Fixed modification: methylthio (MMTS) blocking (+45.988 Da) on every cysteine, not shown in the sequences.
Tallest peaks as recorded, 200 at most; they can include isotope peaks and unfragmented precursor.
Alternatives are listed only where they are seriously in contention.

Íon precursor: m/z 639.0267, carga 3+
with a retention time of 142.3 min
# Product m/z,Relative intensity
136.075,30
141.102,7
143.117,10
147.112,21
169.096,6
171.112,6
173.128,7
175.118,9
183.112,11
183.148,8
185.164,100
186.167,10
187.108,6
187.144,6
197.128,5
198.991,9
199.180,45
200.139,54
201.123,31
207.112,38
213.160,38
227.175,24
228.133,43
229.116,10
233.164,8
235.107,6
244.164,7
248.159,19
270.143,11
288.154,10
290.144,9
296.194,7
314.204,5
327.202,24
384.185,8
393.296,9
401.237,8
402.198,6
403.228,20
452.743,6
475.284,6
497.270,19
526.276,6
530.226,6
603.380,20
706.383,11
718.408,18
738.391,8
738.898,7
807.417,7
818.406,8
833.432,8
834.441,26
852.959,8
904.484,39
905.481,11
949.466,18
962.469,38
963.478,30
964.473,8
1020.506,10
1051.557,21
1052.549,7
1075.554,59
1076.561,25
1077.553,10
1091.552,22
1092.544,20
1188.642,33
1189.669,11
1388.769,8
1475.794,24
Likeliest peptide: VLNISSLLIEDDKNITK, very strong
Precursor error: -4.7 ppm; Explained intensity: 44%; Bonds covered: 13 of 16; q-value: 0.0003; From protein: Endonuclease CUE2 (CUE2, P36075); Species: Saccharomyces cerevisiae; Stretches of unproven order: V1-L2, S6-L7, N14-I15
Ions assigned:
- a2, 185.164
- y9, 1075.554
- y8, 962.469
- b2, 213.160
- y10, 1188.642
- y8 iso1, 963.478
- y9 iso1, 1076.561
- b3, 327.202
- y13, 1475.794
- y1, 147.112
- y5, 603.380
- y2, 248.159
- y6, 718.408
- int. ISS-H2O, 270.143
- int. ISS, 288.154
- a2 iso1, 186.167
- int. ISSL, 401.237
- y12, 1388.769
- y13++, 738.391
- y7, 833.432
- y13++ iso1, 738.898
- int. SLL-H2O, 296.194
- y4, 475.284
- int. NISS, 402.198
- int. SLL, 314.204

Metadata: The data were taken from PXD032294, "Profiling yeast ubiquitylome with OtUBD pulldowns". In terms of species, the sample is from Saccharomyces cerevisiae. Sample details: material: whole cell lysate, affinity pulldown eluate; medium: YPD; time: mid-exponential phase. Enzyme used for proteolysis: trypsin. The data come from Q Exactive.